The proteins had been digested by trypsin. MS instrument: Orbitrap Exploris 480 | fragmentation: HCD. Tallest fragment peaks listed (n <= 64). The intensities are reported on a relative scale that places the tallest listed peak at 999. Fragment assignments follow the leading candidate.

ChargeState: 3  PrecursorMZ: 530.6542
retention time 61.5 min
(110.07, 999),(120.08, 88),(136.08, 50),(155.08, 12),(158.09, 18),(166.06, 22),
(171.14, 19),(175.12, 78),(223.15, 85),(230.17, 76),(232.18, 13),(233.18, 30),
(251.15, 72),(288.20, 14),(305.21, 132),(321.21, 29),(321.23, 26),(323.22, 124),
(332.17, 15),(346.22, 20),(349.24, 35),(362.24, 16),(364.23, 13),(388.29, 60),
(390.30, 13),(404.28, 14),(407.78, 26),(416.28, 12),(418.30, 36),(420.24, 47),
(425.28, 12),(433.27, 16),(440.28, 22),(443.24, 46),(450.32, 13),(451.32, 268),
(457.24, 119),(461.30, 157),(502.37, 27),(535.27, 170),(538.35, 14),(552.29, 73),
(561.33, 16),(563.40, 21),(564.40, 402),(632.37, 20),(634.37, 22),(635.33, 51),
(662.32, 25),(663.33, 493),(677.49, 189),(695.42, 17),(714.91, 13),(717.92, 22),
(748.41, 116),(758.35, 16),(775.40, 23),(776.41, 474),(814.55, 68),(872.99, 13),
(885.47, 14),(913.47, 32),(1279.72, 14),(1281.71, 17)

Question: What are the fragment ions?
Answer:
- y1, 451.32
- y2, 564.40
- y3, 677.49
- y4, 814.55
- y4 2+, 407.78
- b1, 420.24
- b2, 535.27
- b3, 663.33
- b4, 776.41
- b5, 913.47
- b5 2+, 457.24
- a3, 635.33
- a4, 748.41
- a5, 885.47
- internal IH-CO, 223.15
- internal IH, 251.15
- internal IHI, 364.23
- imm(H), 110.07
- whole tag, 305.21

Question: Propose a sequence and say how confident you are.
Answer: [TMTpro]-DDQIHILK[TMTpro]
Probability: 99%

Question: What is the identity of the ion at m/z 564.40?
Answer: m/z 564.40 is due to y2, that is, the last 2 residues (LK), charge 1+.

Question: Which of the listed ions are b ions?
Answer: b1, b2, b3, b4 and b5.

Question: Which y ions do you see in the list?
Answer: y1, y2, y3 and y4.